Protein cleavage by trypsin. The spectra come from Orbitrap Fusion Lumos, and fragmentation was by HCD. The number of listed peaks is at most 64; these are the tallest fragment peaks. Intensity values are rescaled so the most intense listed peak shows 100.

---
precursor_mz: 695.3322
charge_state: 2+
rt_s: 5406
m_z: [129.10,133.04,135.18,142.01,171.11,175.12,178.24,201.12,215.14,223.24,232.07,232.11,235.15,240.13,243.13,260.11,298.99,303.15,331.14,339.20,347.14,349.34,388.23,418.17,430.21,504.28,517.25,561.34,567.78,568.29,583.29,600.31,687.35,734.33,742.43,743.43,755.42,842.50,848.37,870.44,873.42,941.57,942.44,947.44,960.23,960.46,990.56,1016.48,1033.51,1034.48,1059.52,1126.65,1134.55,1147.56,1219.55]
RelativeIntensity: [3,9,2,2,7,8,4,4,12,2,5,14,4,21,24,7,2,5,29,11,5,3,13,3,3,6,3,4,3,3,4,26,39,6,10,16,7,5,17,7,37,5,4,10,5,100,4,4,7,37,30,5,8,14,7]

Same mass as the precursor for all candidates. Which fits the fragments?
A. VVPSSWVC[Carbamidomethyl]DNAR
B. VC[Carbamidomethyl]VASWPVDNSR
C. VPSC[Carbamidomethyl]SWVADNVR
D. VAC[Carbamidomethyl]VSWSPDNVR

VAC[Carbamidomethyl]VSWSPDNVR, candidate D.

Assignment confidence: 99%
Ions assigned: 133.04 C(cam) immonium; 171.11 b2; 175.12 y1; 232.07 AC[Carbamidomethyl] internal; 232.11 C[Carbamidomethyl]V-CO internal; 260.11 C[Carbamidomethyl]V internal; 303.15 a3; 331.14 b3; 347.14 C[Carbamidomethyl]VS internal; 388.23 y3; 430.21 b4; 583.29 y5-NH3; 600.31 y5; 687.35 y6; 873.42 y7; 942.44 y8-H2O; 960.46 y8; 1059.52 y9; 1219.55 y10